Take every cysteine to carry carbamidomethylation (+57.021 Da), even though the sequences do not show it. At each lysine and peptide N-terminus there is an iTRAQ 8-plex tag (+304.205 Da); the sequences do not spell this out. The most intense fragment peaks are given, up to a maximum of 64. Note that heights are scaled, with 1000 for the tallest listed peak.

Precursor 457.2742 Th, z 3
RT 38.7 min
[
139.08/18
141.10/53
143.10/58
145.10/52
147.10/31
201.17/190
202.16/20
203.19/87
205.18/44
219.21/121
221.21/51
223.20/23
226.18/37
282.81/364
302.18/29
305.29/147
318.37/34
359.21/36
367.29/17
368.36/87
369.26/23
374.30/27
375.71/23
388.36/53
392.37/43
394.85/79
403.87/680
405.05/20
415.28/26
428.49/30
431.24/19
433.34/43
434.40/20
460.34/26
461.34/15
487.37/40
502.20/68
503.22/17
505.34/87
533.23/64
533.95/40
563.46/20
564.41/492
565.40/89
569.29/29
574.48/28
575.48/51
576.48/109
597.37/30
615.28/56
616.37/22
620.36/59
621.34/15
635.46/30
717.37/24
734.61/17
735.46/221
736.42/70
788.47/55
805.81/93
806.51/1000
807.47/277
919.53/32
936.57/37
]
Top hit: SLDDALK (prob. 0.99)
Chemical formula: C46[13C]14H104N14[15N]2O19
Mass error: -4.8 ppm
Matched intensity: 64%
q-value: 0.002
Measured neutral mass: 1368.801 Da
Ions assigned:
226.18 → y1 2+
564.41 → y2
282.81 → y2 2+
635.46 → y3
375.71 → y4 2+
392.37 → b1
505.34 → b2
620.36 → b3
735.46 → b4
368.36 → b4 2+
806.51 → b5
403.87 → b5 2+
919.53 → b6
460.34 → b6 2+
487.37 → b2-H2O
717.37 → b4-H2O
565.40 → y2 iso1
621.34 → b3 iso1
736.42 → b4 iso1
807.47 → b5 iso1

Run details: Species: Rattus rattus. Peptides were generated by digestion with trypsin. The instrument was LTQ Orbitrap Velos, and the fragmentation method was CID. The fragment scans are low resolution (about ±0.5 m/z).